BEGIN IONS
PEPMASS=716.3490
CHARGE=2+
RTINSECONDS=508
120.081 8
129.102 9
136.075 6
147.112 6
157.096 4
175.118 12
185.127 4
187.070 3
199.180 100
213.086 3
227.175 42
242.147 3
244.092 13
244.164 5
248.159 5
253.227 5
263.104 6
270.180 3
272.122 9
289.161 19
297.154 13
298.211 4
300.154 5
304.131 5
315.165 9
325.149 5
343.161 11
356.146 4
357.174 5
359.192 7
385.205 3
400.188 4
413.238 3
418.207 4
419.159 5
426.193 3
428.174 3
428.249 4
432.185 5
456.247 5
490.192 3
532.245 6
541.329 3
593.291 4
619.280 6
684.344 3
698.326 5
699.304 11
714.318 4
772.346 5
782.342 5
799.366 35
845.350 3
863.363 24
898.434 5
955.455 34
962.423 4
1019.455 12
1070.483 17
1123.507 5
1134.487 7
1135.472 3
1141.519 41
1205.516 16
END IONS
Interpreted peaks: 199.180 = a2 | 227.175 = b2 | 1141.519 = y11-CH4SO | 799.366 = y7-CH4SO | 955.455 = y9-CH4SO | 863.363 = y7 | 289.161 = y2 | 1070.483 = y10-CH4SO | 1205.516 = y11 | 244.092 = internal-NE | 175.118 = y1 | 1019.455 = y9 | 699.304 = y6-NH3 | 343.161 = internal-ADGV | 272.122 = internal-DGV | 129.102 = internal-GV-CO | 1134.487 = y10 | 619.280 = y5 | 532.245 = y4 | 304.131 = internal-GVM[+15.9949] | 898.434 = y8-CH4SO | 419.159 = internal-DGVM[+15.9949] | 357.174 = internal-IADG | 432.185 = y7++ | 300.154 = internal-IAD | 698.326 = y6-H2O | 418.207 = y3 | 400.188 = y3-H2O | 962.423 = y8 | 298.211 = b3 | 185.127 = internal-IA | 157.096 = internal-GV | 684.344 = parent-CH4SO++ | 187.070 = internal-AD | 413.238 = b4 | 428.174 = internal-PSNE | 845.350 = y7-H2O
Likeliest peptide: LIADGVM[+15.9949]PSNENR
Confidence in the match: 99%
Mass error: +0.7 ppm
Intensity explained: 79%
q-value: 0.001
Measured neutral mass: 1430.683 Da
Peptide ends: one end was not made by the enzyme
Residues whose order the peaks leave open: M7-P8

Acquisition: The proteins were cleaved with trypsin. Acquisition: HCD on Q Exactive HF.